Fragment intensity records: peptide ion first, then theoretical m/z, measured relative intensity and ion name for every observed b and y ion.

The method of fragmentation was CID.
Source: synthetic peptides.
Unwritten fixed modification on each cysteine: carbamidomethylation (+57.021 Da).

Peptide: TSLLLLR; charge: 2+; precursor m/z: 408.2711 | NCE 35
175.119 -- 63 y1
189.087 -- 342 b2
288.203 -- 221 y2
302.171 -- 195 b3
314.231 -- 192 y5^2
357.747 -- 11 y6^2
401.287 -- 572 y3
415.255 -- 103 b4
514.371 -- 733 y4
528.339 -- 108 b5
627.455 -- 1000 y5
641.423 -- 37 b6
714.487 -- 50 y6

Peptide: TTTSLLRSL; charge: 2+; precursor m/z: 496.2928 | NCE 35
203.103 -- 298 b2
219.134 -- 248 y2
301.205 -- 11 y5^2
304.150 -- 16 b3
344.721 -- 1 y6^2
375.235 -- 484 y3
387.229 -- 178 b7^2
391.182 -- 50 b4
395.245 -- 202 y7^2
430.745 -- 156 b8^2
445.769 -- 32 y8^2
488.319 -- 1000 y4
504.266 -- 60 b5
601.403 -- 257 y5
617.350 -- 116 b6
688.435 -- 370 y6
773.452 -- 464 b7
789.483 -- 913 y7
860.484 -- 105 b8
890.531 -- 11 y8

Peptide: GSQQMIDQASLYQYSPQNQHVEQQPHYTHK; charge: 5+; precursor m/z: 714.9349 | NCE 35
229.119 -- 3 y5^3
261.470 -- 3 y6^3
273.119 -- 9 b3
284.172 -- 12 y2
304.156 -- 2 y7^3
343.174 -- 1 y5^2
385.219 -- 14 y3
389.856 -- 8 y9^3
391.701 -- 3 y6^2
401.178 -- 33 b4
422.879 -- 9 y10^3
468.565 -- 29 y11^3
519.759 -- 17 y8^2
532.218 -- 72 b5
548.283 -- 5 y4
549.266 -- 12 y13^3
584.281 -- 13 y9^2
591.952 -- 8 y14^3
624.303 -- 501 y15^3
633.815 -- 28 y10^2
645.302 -- 348 b6
653.314 -- 737 y16^3
685.342 -- 21 y5
707.668 -- 573 y17^3
750.354 -- 474 y18^3
760.329 -- 17 b7
766.374 -- 6 y12^2
782.394 -- 8 y6
804.709 -- 1000 y19^3
823.395 -- 11 y13^2
842.403 -- 100 y20^3
871.414 -- 256 y21^3
887.424 -- 6 y14^2
888.388 -- 33 b8
895.093 -- 184 y22^3
910.453 -- 7 y7
935.951 -- 72 y15^2
959.425 -- 54 b9
979.467 -- 47 y16^2
1008.462 -- 1 b26^3
1038.512 -- 11 y8
1046.457 -- 49 b10
1057.496 -- 5 y26^3
1060.999 -- 32 y17^2
1062.816 -- 7 b27^3
1096.499 -- 2 b28^3
1100.183 -- 1 y27^3
1125.028 -- 11 y18^2
1142.185 -- 27 b29^3
1142.869 -- 27 y28^3
1159.541 -- 105 b11
1167.554 -- 8 y9
1171.880 -- 1 y29^3
1202.553 -- 2 b21^2
1266.623 -- 1 y10
1306.617 -- 2 y21^2
1322.604 -- 8 b12
1443.659 -- 1 b25^2
1450.663 -- 3 b13

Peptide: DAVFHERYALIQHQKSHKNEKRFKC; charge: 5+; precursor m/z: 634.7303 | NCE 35
179.048 -- 4 y1
187.071 -- 12 b2
204.109 -- 1 y4^3
286.140 -- 20 b3
289.822 -- 4 y6^3
305.660 -- 2 y4^2
307.143 -- 4 y2
340.163 -- 3 b8^3
350.158 -- 2 b6^2
369.708 -- 25 y5^2
370.534 -- 12 y8^3
401.537 -- 2 b10^3
416.221 -- 5 y9^3
428.209 -- 13 b7^2
433.208 -- 7 b4
434.229 -- 7 y6^2
439.231 -- 3 b11^3
445.231 -- 7 y10^3
454.212 -- 8 y3
487.930 -- 7 y11^3
491.250 -- 21 y7^2
509.741 -- 14 b8^2
527.604 -- 20 b13^3
530.616 -- 31 y12^3
545.259 -- 52 b9^2
555.298 -- 11 y8^2
570.267 -- 72 b5
570.290 -- 72 b14^3
576.302 -- 61 y13^3
601.801 -- 42 b10^2
612.988 -- 135 b15^3
656.683 -- 24 y15^3
658.343 -- 19 b11^2
667.343 -- 48 y10^2
687.685 -- 14 b17^3
694.378 -- 36 y16^3
699.310 -- 6 b6
718.057 -- 122 y17^3
722.373 -- 1000 b12^2
730.384 -- 27 b18^3
731.391 -- 64 y11^2
738.408 -- 18 y5
768.398 -- 20 b19^3
772.411 -- 22 y18^3
790.902 -- 18 b13^2
795.420 -- 46 y12^2
824.445 -- 11 y19^3
854.931 -- 18 b14^2
855.411 -- 11 b7
863.950 -- 44 y13^2
867.451 -- 14 y6
867.459 -- 14 y20^3
913.145 -- 11 y21^3
918.979 -- 9 b15^2
927.979 -- 5 y14^2
955.167 -- 4 b23^3
962.168 -- 6 y22^3
962.495 -- 6 b16^2
981.493 -- 15 y7
984.521 -- 5 y15^2
995.191 -- 1 y23^3
1018.474 -- 2 b8
1018.870 -- 2 y24^3
1076.581 -- 1 y17^2
1089.511 -- 9 b9
1109.588 -- 1 y8
1202.595 -- 2 b10
1246.647 -- 1 y9
1315.679 -- 2 b11
1333.679 -- 1 y10
1443.738 -- 2 b12

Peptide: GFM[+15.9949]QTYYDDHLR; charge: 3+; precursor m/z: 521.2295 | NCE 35
175.119 -- 22 y1
205.097 -- 88 b2
213.135 -- 22 y3^2
270.648 -- 16 y4^2
288.203 -- 13 y2
328.162 -- 10 y5^2
352.133 -- 28 b3
409.693 -- 51 y6^2
425.262 -- 13 y3
480.191 -- 26 b4
491.225 -- 88 y7^2
540.289 -- 7 y4
541.749 -- 120 y8^2
581.239 -- 17 b5
605.778 -- 209 y9^2
637.743 -- 18 b10^2
655.316 -- 21 y5
679.296 -- 1000 y10^2
694.285 -- 6 b11^2
744.302 -- 13 b6
818.379 -- 25 y6
907.365 -- 4 b7
981.442 -- 5 y7
1022.392 -- 3 b8
1082.490 -- 2 y8
1137.419 -- 1 b9

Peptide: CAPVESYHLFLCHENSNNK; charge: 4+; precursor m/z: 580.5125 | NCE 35
188.103 -- 27 y3^2
232.075 -- 999 b2
261.156 -- 47 y2
329.128 -- 71 b3
334.807 -- 13 y8^3
353.162 -- 40 y6^2
372.501 -- 8 y9^3
375.199 -- 27 y3
421.524 -- 184 y10^3
421.691 -- 184 y7^2
428.196 -- 49 b4
459.219 -- 36 y11^3
462.231 -- 101 y4
472.700 -- 145 b8^2
501.707 -- 146 y8^2
504.905 -- 465 y12^3
529.242 -- 129 b9^2
538.911 -- 140 b13^3
557.239 -- 120 b5
558.249 -- 291 y9^2
559.260 -- 431 y13^3
576.274 -- 39 y5
588.270 -- 305 y14^3
631.783 -- 736 y10^2
644.271 -- 45 b6
648.950 -- 29 b16^3
659.318 -- 35 b11^2
664.307 -- 201 y16^3
686.965 -- 79 b17^3
688.325 -- 569 y11^2
705.316 -- 239 y6
720.337 -- 353 y18^3
739.334 -- 75 b12^2
756.854 -- 527 y12^2
807.334 -- 28 b7
807.863 -- 9 b13^2
838.386 -- 109 y13^2
842.375 -- 100 y7
872.385 -- 8 b14^2
881.902 -- 305 y14^2
929.406 -- 26 b15^2
944.393 -- 11 b8
946.423 -- 1000 y15^2
995.957 -- 219 y16^2
1002.406 -- 40 y8
1029.943 -- 1 b17^2
1044.484 -- 4 y17^2
1057.477 -- 3 b9
1086.965 -- 23 b18^2
1115.490 -- 28 y9
1262.558 -- 5 y10
1317.630 -- 7 b11
1477.660 -- 2 b12

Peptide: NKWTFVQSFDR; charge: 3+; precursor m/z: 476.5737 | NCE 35
175.119 -- 49 y1
215.116 -- 17 b3^2
219.111 -- 12 y3^2
243.145 -- 93 b2
262.627 -- 74 y4^2
265.640 -- 2 b4^2
290.146 -- 85 y2
326.656 -- 351 y5^2
339.174 -- 161 b5^2
376.190 -- 451 y6^2
388.708 -- 1000 b6^2
429.224 -- 67 b3
437.214 -- 402 y3
449.725 -- 180 y7^2
452.737 -- 699 b7^2
496.253 -- 167 b8^2
500.248 -- 64 y8^2
524.246 -- 881 y4
530.272 -- 148 b4
569.788 -- 140 b9^2
593.288 -- 384 y9^2
627.301 -- 31 b10^2
652.305 -- 869 y5
657.336 -- 47 y10^2
677.341 -- 651 b5
751.373 -- 103 y6
776.409 -- 356 b6
898.442 -- 2 y7
904.468 -- 33 b7
991.500 -- 4 b8

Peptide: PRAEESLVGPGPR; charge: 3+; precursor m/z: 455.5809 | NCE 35
136.589 -- 1 y2^2
165.100 -- 1 y3^2
175.119 -- 13 y1
213.627 -- 235 y4^2
227.624 -- 11 b4^2
242.137 -- 187 y5^2
254.161 -- 12 b2
272.172 -- 19 y2
291.672 -- 193 y6^2
292.145 -- 193 b5^2
325.198 -- 13 b3
329.193 -- 75 y3
335.661 -- 17 b6^2
348.214 -- 20 y7^2
391.730 -- 16 y8^2
392.203 -- 292 b7^2
426.246 -- 761 y4
441.738 -- 1000 b8^2
456.251 -- 1 y9^2
470.248 -- 777 b9^2
483.267 -- 864 y5
518.775 -- 22 b10^2
547.285 -- 10 b11^2
556.291 -- 21 y11^2
582.336 -- 275 y6
583.283 -- 154 b5
595.812 -- 5 b12^2
634.341 -- 12 y12^2
670.315 -- 48 b6
695.420 -- 7 y7
782.452 -- 6 y8
783.400 -- 265 b7
882.468 -- 88 b8
911.495 -- 1 y9
939.489 -- 49 b9

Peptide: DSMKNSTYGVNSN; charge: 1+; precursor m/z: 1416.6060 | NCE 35
462.202 -- 31 b4
490.226 -- 20 y5
576.245 -- 168 b5
653.289 -- 69 y6
663.277 -- 117 b6
754.337 -- 49 y7
764.324 -- 114 b7
841.369 -- 66 y8
927.388 -- 346 b8
955.412 -- 108 y9
984.409 -- 88 b9
1083.478 -- 1000 b10
1083.506 -- 1000 y10
1197.521 -- 542 b11
1214.547 -- 175 y11
1284.552 -- 660 b12
1301.579 -- 657 y12

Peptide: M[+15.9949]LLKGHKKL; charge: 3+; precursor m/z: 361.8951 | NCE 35
132.102 -- 64 y1
260.197 -- 42 y2
261.127 -- 100 b2
263.179 -- 55 y4^2
291.690 -- 101 y5^2
348.697 -- 78 b6^2
355.737 -- 790 y6^2
374.211 -- 34 b3
388.292 -- 68 y3
412.279 -- 1000 y7^2
412.744 -- 1000 b7^2
468.821 -- 557 y8^2
476.792 -- 301 b8^2
525.351 -- 4 y4
559.327 -- 32 b5
582.372 -- 36 y5
696.386 -- 6 b6
710.467 -- 14 y6
824.481 -- 20 b7